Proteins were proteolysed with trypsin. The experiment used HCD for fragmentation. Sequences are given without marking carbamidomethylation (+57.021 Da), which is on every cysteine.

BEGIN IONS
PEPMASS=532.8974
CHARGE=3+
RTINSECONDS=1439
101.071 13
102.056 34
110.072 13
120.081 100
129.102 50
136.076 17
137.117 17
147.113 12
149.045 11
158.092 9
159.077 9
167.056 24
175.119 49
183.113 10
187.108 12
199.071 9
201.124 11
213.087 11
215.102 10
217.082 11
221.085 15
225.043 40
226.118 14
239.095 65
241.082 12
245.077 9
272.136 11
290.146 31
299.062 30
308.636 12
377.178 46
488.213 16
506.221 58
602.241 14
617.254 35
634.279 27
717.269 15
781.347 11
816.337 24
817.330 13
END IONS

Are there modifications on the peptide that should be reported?
Yes, modified as follows: deamidation on N12.

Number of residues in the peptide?
13 residues long.

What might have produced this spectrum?
VDKDNEDFQESN[+0.9840]R [very high]

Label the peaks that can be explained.
101.071 immonium Q | 102.056 immonium E | 120.081 immonium F | 158.092 y(1)-NH3 | 175.119 y(1) | 187.108 a(2) | 199.071 internal-ES-H2O | 215.102 b(2) | 217.082 internal-ES | 245.077 internal-ED | 272.136 y(2)-H2O | 290.146 y(2) | 308.636 y(5)-H2O++ | 377.178 y(3) | 488.213 y(4)-H2O | 506.221 y(4) | 602.241 b(10)-NH3++ | 617.254 y(5)-NH3 | 634.279 y(5) | 781.347 y(6) | 816.337 b(7)

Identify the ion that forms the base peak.
The peak at m/z 120.081 is immonium F: the immonium ion of phenylalanine.